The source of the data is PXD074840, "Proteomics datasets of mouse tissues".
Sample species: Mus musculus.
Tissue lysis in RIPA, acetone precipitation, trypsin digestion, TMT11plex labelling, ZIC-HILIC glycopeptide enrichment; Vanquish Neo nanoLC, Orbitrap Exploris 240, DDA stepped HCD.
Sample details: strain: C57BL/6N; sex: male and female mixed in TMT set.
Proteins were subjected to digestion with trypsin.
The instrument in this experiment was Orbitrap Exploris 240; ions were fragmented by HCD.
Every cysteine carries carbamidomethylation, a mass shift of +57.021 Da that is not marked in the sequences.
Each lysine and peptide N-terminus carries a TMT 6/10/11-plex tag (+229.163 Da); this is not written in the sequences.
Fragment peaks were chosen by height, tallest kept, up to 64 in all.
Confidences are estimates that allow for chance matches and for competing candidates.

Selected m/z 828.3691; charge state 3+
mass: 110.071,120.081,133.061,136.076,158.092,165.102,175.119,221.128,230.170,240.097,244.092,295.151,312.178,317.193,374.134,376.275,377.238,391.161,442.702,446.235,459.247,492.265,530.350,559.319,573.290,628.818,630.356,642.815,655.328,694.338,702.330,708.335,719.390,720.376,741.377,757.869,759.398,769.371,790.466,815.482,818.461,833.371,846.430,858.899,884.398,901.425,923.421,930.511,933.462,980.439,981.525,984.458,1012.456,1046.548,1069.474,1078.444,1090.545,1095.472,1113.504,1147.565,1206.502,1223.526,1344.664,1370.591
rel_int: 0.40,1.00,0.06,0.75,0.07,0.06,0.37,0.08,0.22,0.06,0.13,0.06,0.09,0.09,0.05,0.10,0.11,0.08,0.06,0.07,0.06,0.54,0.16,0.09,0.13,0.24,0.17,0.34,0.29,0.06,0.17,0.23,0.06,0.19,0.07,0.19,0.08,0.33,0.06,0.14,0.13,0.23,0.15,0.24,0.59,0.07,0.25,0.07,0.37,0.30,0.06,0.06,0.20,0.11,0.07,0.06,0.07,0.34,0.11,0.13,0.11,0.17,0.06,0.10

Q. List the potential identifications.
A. FDYNDQTFQDFMENFHR [99%]

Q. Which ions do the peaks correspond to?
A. [(175.119, "y1"), (312.178, "y2"), (459.247, "y3"), (573.290, "y4"), (702.330, "y5"), (833.371, "y6"), (980.439, "y7"), (1095.472, "y8"), (1223.526, "y9"), (1370.591, "y10"), (377.238, "b1"), (492.265, "b2"), (655.328, "b3"), (769.371, "b4"), (884.398, "b5"), (1012.456, "b6"), (1113.504, "b7"), (158.092, "y1-NH3"), (295.151, "y2-NH3"), (1078.444, "y8-NH3"), (1206.502, "y9-NH3"), (741.377, "a4"), (984.458, "a6"), (244.092, "int(DQ)"), (391.161, "int(FQD)"), (110.071, "H immonium"), (120.081, "F immonium"), (136.076, "Y immonium"), (230.170, "intact tag")]
Further peaks fit a co-eluting peptide: VDEFPLCGHMVSDEYEQLSSEALEAAR (4+, m/z 828.64): y3 317.193, y4 446.235, y5 559.319, y6 630.356, b4 720.376, y7 759.398, y8 846.430, b6 930.511, y9 933.462, y10 1046.548, b7 1090.545, b8 1147.565